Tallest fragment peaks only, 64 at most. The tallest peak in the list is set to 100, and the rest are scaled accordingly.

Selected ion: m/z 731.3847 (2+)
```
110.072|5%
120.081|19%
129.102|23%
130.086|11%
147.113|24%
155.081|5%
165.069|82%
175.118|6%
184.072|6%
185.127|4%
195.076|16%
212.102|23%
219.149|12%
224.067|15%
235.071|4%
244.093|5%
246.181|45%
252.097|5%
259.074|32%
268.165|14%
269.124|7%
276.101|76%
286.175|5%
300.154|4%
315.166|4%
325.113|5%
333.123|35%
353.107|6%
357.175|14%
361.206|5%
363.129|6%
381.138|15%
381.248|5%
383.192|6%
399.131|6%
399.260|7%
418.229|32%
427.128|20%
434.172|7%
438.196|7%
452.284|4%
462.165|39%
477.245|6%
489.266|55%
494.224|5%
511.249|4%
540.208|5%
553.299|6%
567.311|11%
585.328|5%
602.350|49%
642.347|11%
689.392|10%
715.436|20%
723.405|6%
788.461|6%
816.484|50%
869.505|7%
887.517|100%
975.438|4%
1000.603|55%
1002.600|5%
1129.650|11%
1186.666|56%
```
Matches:
1. M[Oxidation]QGEIATILAGDVK	99%
Precursor error: +0.3 ppm
Matched intensity: 71%
Observed mass: 1460.755 Da
Peak assignments: {"129.10": "y1-H2O+", "130.09": "y1-NH3+", "147.11": "y1+", "185.13": "internal IA", "212.10": "b2-CH4SO+", "244.09": "internal AGD", "246.18": "y2+", "259.07": "b2-NH3+", "268.17": "internal IAT-H2O", "269.12": "b3-CH4SO+", "276.10": "b2+", "286.18": "internal IAT", "300.15": "internal GEI", "333.12": "b3+", "357.18": "internal LAGD", "361.21": "y3+", "399.26": "internal IATI", "418.23": "y4+", "434.17": "a4+", "462.17": "b4+", "489.27": "y5+", "511.25": "b5-CH4SO+", "585.33": "y6-NH3+", "602.35": "y6+", "715.44": "y7+", "816.48": "y8+", "869.51": "y9-H2O+", "887.52": "y9+", "1000.60": "y10+", "1129.65": "y11+", "1186.67": "y12+"}

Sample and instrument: organism=Homo sapiens. Fragmentation was carried out by HCD.